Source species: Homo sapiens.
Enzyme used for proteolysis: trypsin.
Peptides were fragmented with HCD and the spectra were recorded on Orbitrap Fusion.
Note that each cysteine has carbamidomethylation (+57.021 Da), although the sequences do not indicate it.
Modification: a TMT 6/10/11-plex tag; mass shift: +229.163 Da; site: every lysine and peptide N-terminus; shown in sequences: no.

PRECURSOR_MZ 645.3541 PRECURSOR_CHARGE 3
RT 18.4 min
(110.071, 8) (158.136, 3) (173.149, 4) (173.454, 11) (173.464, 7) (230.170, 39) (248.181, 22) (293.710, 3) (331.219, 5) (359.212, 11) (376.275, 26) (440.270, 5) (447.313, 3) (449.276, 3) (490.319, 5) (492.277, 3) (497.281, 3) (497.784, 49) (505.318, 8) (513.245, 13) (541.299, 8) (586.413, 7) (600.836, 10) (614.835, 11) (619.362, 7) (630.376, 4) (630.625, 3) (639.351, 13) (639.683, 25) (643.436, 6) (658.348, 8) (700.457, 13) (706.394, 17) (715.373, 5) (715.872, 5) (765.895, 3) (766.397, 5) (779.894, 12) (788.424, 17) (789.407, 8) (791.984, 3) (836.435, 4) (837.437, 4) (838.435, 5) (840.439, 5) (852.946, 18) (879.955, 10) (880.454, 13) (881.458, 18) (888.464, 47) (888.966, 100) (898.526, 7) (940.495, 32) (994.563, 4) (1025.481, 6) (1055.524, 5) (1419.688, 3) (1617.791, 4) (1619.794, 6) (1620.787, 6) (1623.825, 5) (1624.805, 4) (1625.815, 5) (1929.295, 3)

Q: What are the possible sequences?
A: EYKDSFSNEK
Chance of being right: 99%
Competing matches: none

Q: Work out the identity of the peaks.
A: 230.170 = whole tag | 331.219 = a1 | 359.212 = b1 | 376.275 = y1 | 440.270 = b3^2 | 497.784 = b4^2 | 505.318 = y2 | 541.299 = b5^2 | 614.835 = b6^2 | 619.362 = y3 | 639.351 = precursor-18^3 | 639.683 = precursor-17^3 | 658.348 = b7^2 | 706.394 = y4 | 715.373 = b8^2 | 715.872 = b8^2 13C | 779.894 = b9^2 | 788.424 = y9^2 | 836.435 = y5-17 | 837.437 = y5-17 13C | 940.495 = y6 | 994.563 = b4 | 1055.524 = y7